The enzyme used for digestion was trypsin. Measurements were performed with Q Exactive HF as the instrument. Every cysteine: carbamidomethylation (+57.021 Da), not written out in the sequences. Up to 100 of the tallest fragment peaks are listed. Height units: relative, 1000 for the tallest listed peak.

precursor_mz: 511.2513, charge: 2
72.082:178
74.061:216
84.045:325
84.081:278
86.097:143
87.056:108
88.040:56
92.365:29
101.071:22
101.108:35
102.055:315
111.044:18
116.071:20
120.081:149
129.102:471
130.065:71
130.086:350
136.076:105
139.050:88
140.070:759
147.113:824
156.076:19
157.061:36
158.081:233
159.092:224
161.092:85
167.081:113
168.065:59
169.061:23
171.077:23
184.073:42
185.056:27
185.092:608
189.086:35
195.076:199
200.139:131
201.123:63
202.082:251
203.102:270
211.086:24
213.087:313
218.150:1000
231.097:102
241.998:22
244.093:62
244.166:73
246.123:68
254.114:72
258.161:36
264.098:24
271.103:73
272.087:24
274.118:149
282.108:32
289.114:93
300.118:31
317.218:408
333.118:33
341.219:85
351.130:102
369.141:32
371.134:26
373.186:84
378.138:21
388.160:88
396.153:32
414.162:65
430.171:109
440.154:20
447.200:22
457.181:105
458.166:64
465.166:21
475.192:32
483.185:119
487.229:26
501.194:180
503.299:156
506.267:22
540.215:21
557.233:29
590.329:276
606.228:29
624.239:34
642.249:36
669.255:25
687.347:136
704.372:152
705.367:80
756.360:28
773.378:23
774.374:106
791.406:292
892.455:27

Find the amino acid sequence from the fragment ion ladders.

For the precursor at m/z 511.2513 in charge state 2+, the neutral mass is 1020.488 Da.

With water plus a proton (19.018) as the starting point, the y ladder from the C-terminus reads:
y1 147.113: +128.095 = K
y2 218.150: +71.037 = A
y3 317.218: +99.068 = V
y4 503.299: +186.081 = W
y5 590.329: +87.030 = S
y6 704.372: +114.043 = N
y7 791.406: +87.034 = S
y8 892.455: +101.049 = T
The gap from the last y ion to the whole peptide (MH+) is 129.04, which corresponds to E

Spectrum assigned to ETSNSWVAK (calc. 1020.488 Da).

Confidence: very high, 99%
Fragment annotation: 72.082 -> V immonium, 74.061 -> T immonium, 84.045 -> E-H2O immonium, 84.081 -> K-NH3 immonium, 87.056 -> N immonium, 101.108 -> K immonium, 102.055 -> a1, 129.102 -> y1-H2O, 130.086 -> y1-NH3, 147.113 -> y1, 159.092 -> W immonium, 161.092 -> TS-CO internal, 171.077 -> TS-H2O internal, 184.073 -> SN-H2O internal, 189.086 -> TS internal, 200.139 -> y2-H2O, 201.123 -> y2-NH3, 202.082 -> SN internal, 203.102 -> a2, 213.087 -> b2-H2O, 218.150 -> y2, 231.097 -> b2, 246.123 -> SW-CO internal, 271.103 -> SNS-H2O internal, 274.118 -> SW internal, 289.114 -> SNS internal, 300.118 -> b3-H2O, 317.218 -> y3, 373.186 -> SWV internal, 388.160 -> NSW internal, 414.162 -> b4-H2O, 475.192 -> SNSW internal, 487.229 -> NSWV internal, 501.194 -> b5-H2O, 503.299 -> y4, 590.329 -> y5, 687.347 -> y6-NH3, 704.372 -> y6, 774.374 -> y7-NH3, 791.406 -> y7, 892.455 -> y8